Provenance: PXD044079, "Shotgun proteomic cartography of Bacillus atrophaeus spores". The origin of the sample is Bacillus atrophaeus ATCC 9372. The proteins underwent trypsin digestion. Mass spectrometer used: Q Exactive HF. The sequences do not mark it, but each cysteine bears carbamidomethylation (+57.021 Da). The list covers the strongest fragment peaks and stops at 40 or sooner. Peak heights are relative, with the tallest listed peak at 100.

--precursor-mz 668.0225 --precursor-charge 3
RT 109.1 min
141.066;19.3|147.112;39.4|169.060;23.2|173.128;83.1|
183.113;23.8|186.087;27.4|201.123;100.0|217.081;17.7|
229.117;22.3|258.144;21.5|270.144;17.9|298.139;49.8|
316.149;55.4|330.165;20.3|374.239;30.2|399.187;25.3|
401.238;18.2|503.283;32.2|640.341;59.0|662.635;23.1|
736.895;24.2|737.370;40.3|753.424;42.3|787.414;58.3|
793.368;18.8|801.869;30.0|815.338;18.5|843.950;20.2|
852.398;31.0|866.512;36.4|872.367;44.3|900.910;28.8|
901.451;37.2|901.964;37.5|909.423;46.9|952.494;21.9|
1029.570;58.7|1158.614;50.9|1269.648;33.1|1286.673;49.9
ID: VTDITSVQEYLLHEVQK
Chance of being right: 99%
Molecular formula: C89H144N22O30
Calculated monoisotopic mass: 2001.0419 Da
Mass error: +1.9 ppm
Source protein: DNA-directed RNA polymerase subunit beta' (rpoC, A0ABM5M3F4)
Position in protein: 1037-1053
Organism: Bacillus atrophaeus
Residues the ladder does not order: V1-T2, S6-V7, V15-Q16
Peak identities: b2 (201.123); a2 (173.128); y5 (640.341); y8 (1029.570); y13²⁺ (787.414); b3 (316.149); y9 (1158.614); y10 (1286.673); b3-H2O (298.139); y6 (753.424); y1 (147.112); y7 (866.512); y10-NH3 (1269.648); y4 (503.283); y3 (374.239); y12²⁺ (736.895); b2-H2O (183.113); int(DI) (229.117); y2-NH3 (258.144); int(TDI) (330.165); y14²⁺ (843.950); int(ITSV) (401.238); int(TD) (217.081)